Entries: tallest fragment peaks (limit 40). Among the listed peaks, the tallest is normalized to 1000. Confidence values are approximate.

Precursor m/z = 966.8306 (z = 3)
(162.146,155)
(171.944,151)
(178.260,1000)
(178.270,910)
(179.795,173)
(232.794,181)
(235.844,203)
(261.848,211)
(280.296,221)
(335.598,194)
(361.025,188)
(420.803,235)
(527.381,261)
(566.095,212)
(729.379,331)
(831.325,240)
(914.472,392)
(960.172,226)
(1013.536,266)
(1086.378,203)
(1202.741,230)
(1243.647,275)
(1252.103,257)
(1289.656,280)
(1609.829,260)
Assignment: RAEGLGHEQTPLPAAQTQVQATGPEVGR [0.60]
Neutral mass: 2897.470 Da
Fragment matches:
729.379  b14^2+
914.472  y9
1013.536  y10
1289.656  b12
1609.829  y16

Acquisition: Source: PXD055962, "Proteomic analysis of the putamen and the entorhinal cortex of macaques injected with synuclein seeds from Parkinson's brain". Conditions of this sample: organism: Papio (baboon). The sample was digested using trypsin. Fragmentation: HCD; instrument: Orbitrap Fusion Lumos.